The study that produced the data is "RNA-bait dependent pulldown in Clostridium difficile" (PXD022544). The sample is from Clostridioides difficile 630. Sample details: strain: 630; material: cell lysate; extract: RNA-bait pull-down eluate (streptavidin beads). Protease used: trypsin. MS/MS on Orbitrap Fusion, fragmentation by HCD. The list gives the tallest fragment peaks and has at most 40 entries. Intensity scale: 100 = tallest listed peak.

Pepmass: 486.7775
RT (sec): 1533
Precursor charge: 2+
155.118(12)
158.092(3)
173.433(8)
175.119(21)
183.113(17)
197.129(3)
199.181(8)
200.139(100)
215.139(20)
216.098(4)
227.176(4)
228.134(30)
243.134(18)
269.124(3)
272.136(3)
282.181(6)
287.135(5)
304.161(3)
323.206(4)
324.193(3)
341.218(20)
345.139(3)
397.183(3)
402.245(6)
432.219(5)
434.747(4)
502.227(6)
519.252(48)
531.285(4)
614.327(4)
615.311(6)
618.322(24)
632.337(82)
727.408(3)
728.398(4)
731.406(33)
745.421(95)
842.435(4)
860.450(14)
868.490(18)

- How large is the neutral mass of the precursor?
  Evaluating 2 × (m/z − 1.00728) gives 971.540 Da.

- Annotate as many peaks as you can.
  158.09 y1-NH3, 175.12 y1, 199.18 int(LL-CO), 200.14 a2, 216.10 int(SQ), 227.18 int(LL), 228.13 b2, 287.14 y2-NH3, 304.16 y2, 323.21 b3-H2O, 324.19 b3-NH3, 341.22 b3, 345.14 int(SQE), 432.22 y3, 502.23 y4-NH3, 519.25 y4, 614.33 y5-H2O, 615.31 y5-NH3, 632.34 y5, 727.41 y6-H2O, 728.40 y6-NH3, 745.42 y6

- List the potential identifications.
  NLLLSQER
Match probability: 0.99
Likely co-fragmented peptide: IEISELNR, charge 2, m/z 487.27; its peaks: 243.13 b2, 402.25 y3, 531.29 y4, 618.32 y5, 731.41 y6, 860.45 y7